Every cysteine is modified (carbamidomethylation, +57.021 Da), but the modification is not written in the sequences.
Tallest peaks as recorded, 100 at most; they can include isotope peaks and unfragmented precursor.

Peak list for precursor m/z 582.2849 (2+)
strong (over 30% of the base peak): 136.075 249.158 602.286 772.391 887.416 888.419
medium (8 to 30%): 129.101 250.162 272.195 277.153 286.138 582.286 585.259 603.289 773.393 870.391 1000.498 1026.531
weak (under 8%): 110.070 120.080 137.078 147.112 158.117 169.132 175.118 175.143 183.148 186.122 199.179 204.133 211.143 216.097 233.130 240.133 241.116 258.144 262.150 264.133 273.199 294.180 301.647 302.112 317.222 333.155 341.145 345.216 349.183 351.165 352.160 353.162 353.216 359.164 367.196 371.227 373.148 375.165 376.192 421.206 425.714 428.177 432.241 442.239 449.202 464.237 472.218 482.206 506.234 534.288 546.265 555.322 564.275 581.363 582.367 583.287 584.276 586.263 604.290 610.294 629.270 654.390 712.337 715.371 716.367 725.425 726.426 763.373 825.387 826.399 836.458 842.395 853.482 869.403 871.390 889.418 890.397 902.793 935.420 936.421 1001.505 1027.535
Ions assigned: 175.12 [y1 +R], 262.15 [y2 +S], 376.19 [y3 +N], 602.29 [y5 +PE], 301.65 [y5(2+)], 715.37 [y6 +I], 772.39 [y7 +G], 887.42 [y8 +N[Deamidated]], 1000.50 [y9 +L], 277.15 [b2 +YL], 449.20 [b4 +N[Deamidated]G], 359.16 [y3-NH3], 584.28 [y5-H2O], 585.26 [y5-NH3], 349.18 [y6-H2O(2+)], 869.40 [y8-H2O], 870.39 [y8-NH3], 249.16 [a2], 421.21 [a4], 582.29 [prec(2+)], 183.15 [internal IP-CO], 211.14 [internal IP], 286.14 [internal LN[Deamidated]G], 341.15 [internal PEN], 428.18 [internal PENS], 136.08 [Y immonium], 137.08 [Y immonium 13C], 250.16 [a2 13C], 586.26 [y5-NH3 13C], 603.29 [y5 13C], 604.29 [y5 13C2], 773.39 [y7 13C], 871.39 [y8-NH3 13C], 888.42 [y8 13C], 889.42 [y8 13C2], 1001.51 [y9 13C]
Best hit: YLN[Deamidated]GIPENSR 99%
Calculated monoisotopic mass: 1162.5619 Da
Intensity explained: 73%
Bond coverage: 8 of 9
Protein match: Aldo/keto reductase (Fjoh_4960, A5FA12)
Location: 222-231
Species: Flavobacterium johnsoniae
Residues whose order the peaks leave open: P6-E7

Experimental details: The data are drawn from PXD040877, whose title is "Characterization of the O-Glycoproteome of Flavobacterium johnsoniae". Sample from Flavobacterium johnsoniae UW101. Sample details: strain: UW101; material: soluble fraction; extract: SDS-PAGE gel bands, trypsin digest. Digestion was done with trypsin. MS instrument: Orbitrap Fusion Lumos.